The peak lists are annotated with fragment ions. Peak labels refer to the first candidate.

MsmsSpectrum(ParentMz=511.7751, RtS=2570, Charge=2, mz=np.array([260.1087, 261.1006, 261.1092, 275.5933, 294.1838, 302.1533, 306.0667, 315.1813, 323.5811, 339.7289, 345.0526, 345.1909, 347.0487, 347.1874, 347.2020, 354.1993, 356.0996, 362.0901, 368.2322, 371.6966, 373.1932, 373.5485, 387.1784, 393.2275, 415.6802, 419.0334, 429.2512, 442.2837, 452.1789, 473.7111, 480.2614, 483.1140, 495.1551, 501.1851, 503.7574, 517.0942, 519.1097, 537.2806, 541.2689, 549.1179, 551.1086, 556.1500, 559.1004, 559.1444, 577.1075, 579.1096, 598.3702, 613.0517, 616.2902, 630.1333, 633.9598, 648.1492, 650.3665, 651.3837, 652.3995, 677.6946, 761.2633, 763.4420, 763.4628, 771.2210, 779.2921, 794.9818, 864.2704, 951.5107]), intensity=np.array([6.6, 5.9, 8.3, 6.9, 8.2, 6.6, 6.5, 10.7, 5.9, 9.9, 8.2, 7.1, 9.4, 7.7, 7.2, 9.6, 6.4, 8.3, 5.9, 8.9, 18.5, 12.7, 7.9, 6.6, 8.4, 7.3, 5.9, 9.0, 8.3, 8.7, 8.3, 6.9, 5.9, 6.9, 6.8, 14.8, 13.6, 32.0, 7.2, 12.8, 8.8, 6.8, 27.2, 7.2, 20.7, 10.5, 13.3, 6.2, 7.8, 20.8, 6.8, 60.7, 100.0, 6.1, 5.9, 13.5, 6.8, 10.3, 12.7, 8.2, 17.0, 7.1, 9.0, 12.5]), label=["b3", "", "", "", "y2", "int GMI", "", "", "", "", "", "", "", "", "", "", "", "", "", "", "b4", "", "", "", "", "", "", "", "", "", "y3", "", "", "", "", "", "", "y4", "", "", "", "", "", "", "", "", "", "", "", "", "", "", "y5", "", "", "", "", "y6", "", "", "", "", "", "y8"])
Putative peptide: AGMILGWKF
Estimated confidence: 0.90
Mods: none
Elemental formula: C50H75N11O10S
Monoisotopic mass: 1021.5419 Da
Error: -6.1 ppm
Share of listed intensity explained: 26%
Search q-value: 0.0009
Taxon: Mus musculus
Neutral mass: 1021.536 Da
Order taken from the database: G2-M3, K8-F9

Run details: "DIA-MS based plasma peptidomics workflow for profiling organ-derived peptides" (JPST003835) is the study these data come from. Sample species: Mus musculus. Endogenous peptide extraction from mouse plasma (6 µL equivalent) and organs (400 µg equivalent); timsTOF HT LC-MS with DDA and DIA acquisition; some liver DDA runs compare precursor charge ranges 1-5 and 2-5. The sample: material: plasma; extract: endogenous peptide extract. Proteolytic digestion was not part of the sample preparation. Acquisition was done on timsTOF HT.